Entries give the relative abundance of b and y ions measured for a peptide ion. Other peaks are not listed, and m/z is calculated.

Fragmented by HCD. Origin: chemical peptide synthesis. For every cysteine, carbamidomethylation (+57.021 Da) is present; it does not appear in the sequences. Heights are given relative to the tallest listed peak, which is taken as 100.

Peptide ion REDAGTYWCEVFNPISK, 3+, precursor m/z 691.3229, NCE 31
147.113 66 y1
234.145 56 y2
265.122 21 b5²⁺
347.229 11 y3
401.178 8 b3
444.282 57 y4
472.215 12 b4
529.237 5 b5
547.271 14 y9²⁺
558.325 58 y5
570.232 15 b9²⁺
630.284 97 b6
705.393 54 y6
793.348 100 b7
804.461 23 y7
863.370 25 b14²⁺
933.504 31 y8
979.427 13 b8
1093.535 37 y9
1268.500 7 b10
1628.680 5 b13

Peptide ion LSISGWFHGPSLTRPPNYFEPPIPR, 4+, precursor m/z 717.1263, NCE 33
175.119 3 y1
201.123 26 b2
272.172 2 y2
290.184 4 y5²⁺
314.207 1 b3
401.239 2 b4
482.309 3 y4
579.361 37 y5
615.319 1 y10²⁺
663.846 6 y11²⁺
692.356 24 b13²⁺
692.366 24 y18³⁺
708.404 3 y6
741.388 8 y19³⁺
741.896 1 y12²⁺
792.420 4 y13²⁺
803.415 2 y20³⁺
822.422 11 y21³⁺
851.433 46 y22³⁺
855.472 2 y7
889.127 21 y23³⁺
892.478 4 y15²⁺
918.138 30 y24³⁺
941.005 48 y16²⁺
969.515 100 y17²⁺
1038.045 38 y18²⁺
1111.579 11 y19²⁺
1132.579 2 y9
1204.619 1 y20²⁺
1233.129 2 y21²⁺
1276.645 3 y22²⁺
1326.684 8 y11

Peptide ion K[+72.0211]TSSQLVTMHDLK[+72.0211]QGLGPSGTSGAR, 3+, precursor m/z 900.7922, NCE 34
175.119 39 y1
246.156 5 y2
302.171 38 b2
303.178 5 y3
366.685 12 y8²⁺
389.203 10 b3
390.210 9 y4
491.257 7 y5
548.279 11 y6
604.294 9 b5
635.311 9 y7
644.336 12 y13²⁺
717.378 6 b6
732.363 46 y8
789.385 100 y9
826.921 10 y16²⁺
902.469 38 y10
959.490 60 y11
992.499 7 y19²⁺
1087.549 44 y12
1105.560 10 b20²⁺
1113.071 8 y21²⁺
1287.665 18 y13
1400.749 14 y14
1413.704 13 b12
1515.776 12 y15
1652.835 17 y16

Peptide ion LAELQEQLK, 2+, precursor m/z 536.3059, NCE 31
147.113 47 y1
185.128 100 b2
260.197 10 y2
314.171 46 b3
379.724 3 y6²⁺
388.255 7 y3
427.255 4 b4
479.764 1 y8²⁺
517.298 37 y4
645.357 32 y5
758.441 29 y6
887.483 72 y7
958.520 35 y8

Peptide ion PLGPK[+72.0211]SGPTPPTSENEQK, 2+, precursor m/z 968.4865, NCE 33
147.113 8 y1
211.144 6 b2
268.166 9 b3
275.171 9 y2
518.257 10 y4
565.334 17 b5
647.299 4 y5
652.366 4 b6
709.388 4 b7
734.332 10 y6
834.907 7 y15²⁺
835.379 5 y7
907.488 13 b9
932.432 16 y8
1029.485 100 y9
1130.532 4 y10
1227.585 13 y11
1284.607 22 y12
1371.639 24 y13

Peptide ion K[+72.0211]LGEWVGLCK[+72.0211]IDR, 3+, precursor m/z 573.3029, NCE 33
175.119 100 y1
290.146 31 y2
302.177 31 y4²⁺
314.207 27 b2
343.679 6 b5²⁺
371.229 19 b3
403.230 54 y3
467.245 8 y7²⁺
500.271 34 b4
603.346 72 y4
686.351 46 b5
785.419 9 b6
842.441 28 b7
933.482 36 y7

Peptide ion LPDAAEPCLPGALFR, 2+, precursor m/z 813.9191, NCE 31
175.119 28 y1
211.144 12 b2
322.187 8 y2
326.171 17 b3
397.208 8 b4
435.271 1 y3
468.245 8 b5
515.779 9 y9²⁺
580.300 1 y10²⁺
597.288 6 b6
651.337 5 y12²⁺
660.383 18 y6
757.377 9 y14²⁺
773.467 5 y7
1030.550 100 y9
1159.593 17 y10
1230.630 2 y11
1301.667 8 y12
1416.694 4 y13
1513.747 1 y14

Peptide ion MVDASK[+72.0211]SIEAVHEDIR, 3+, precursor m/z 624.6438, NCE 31
175.119 23 y1
231.116 39 b2
288.203 100 y2
346.143 29 b3
384.704 3 y6²⁺
403.230 6 y3
420.222 1 y7²⁺
484.743 1 y8²⁺
532.273 16 y4
552.766 1 b10²⁺
584.801 13 y10²⁺
669.331 25 y5
684.859 5 y11²⁺
728.376 13 y12²⁺
763.894 10 y13²⁺
768.400 14 y6
791.360 1 b7
821.408 21 y14²⁺
839.437 26 y7
870.942 3 y15²⁺
904.444 1 b8
968.480 23 y8
1081.564 17 y9
1168.596 27 y10
1340.651 1 b12
1368.712 1 y11
1469.694 1 b13

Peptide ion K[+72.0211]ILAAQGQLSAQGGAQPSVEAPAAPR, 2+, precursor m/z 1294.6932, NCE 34
175.119 40 y1
272.172 32 y2
314.207 41 b2
343.209 23 y3
427.292 51 b3
498.329 33 b4
511.299 64 y5
582.336 42 y6
711.378 28 y7
994.532 100 y10
1307.670 51 y14

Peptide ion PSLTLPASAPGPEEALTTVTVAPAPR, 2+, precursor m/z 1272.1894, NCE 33
175.119 10 y1
185.092 15 b2
272.172 6 y2
298.176 22 b3
399.224 42 b4
440.262 19 y4
511.299 19 y5
512.308 18 b5
610.367 8 y6
711.415 14 y7
810.483 11 y8
853.460 31 y17²⁺
911.531 9 y9
1012.579 15 y10
1016.539 16 y21²⁺
1196.700 13 y12
1551.838 8 y15
1608.859 10 y16
1705.912 100 y17

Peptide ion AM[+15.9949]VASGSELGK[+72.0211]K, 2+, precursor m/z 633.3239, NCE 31
147.113 100 y1
219.080 81 b2
318.148 19 b3
347.229 7 y2
389.185 10 b4
404.250 9 y3
476.217 6 b5
517.334 7 y4
620.271 3 b7
646.377 6 y5
733.409 7 y6
790.430 21 y7
877.463 6 y8
948.500 5 y9
1047.568 6 y10